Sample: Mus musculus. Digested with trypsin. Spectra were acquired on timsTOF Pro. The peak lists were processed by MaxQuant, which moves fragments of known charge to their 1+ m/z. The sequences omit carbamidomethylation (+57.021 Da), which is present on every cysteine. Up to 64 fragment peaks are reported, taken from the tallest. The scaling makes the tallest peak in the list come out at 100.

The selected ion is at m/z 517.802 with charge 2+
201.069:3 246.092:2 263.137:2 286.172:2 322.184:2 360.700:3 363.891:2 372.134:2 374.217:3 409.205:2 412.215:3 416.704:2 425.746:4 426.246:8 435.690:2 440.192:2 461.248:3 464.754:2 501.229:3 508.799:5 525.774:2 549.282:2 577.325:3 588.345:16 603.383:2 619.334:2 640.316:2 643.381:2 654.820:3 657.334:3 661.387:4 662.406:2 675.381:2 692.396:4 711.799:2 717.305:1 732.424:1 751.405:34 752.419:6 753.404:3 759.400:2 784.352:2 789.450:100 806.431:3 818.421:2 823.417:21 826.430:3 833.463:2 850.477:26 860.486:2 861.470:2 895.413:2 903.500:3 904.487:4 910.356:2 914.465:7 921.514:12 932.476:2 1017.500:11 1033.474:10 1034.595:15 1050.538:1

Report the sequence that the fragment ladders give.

Taking the precursor at m/z 517.802 with its charge of 2+, we get a neutral mass of 1033.589 Da.

y fragments, read from the C-terminus, starting with one water and one proton (19.018):
y? 374.217: +355.199 = a gap (residues unknown)
y? 588.345: +214.128 = a gap that could be L/I + T
y? 751.405: +163.060 = Y
y? 850.477: +99.072 = V
y? 921.514: +71.037 = A
From the final y ion to the whole peptide (MH+): 113.08 = L/I

b series read N-terminus first; origin at a proton (1.007):
b? 661.387: +660.380 = a gap (residues unknown)
b? 732.424: +71.037 = A
b? 789.450: +57.026 = G
b? 860.486: +71.036 = A
Last b ion to MH+ minus water: 156.10 = R

From these steps alone: LAVY{214.128}AGAR. Each L may be isoleucine.

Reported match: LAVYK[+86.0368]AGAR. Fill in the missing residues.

214.128 = K[+86.0368] (calculated 214.132)
Peptide mass: 1033.592 Da (calculated).

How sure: 90%
Interpreted peaks: 263.137 = int VY, 374.217 = y4, 425.746 = y7(2+), 508.799 = precursor-H2O(2+), 588.345 = y5, 643.381 = b5-H2O, 661.387 = b5, 732.424 = b6, 751.405 = y6, 789.450 = b7, 833.463 = y7-NH3, 850.477 = y7, 860.486 = b8, 904.487 = y8-NH3, 921.514 = y8, 1034.595 = precursor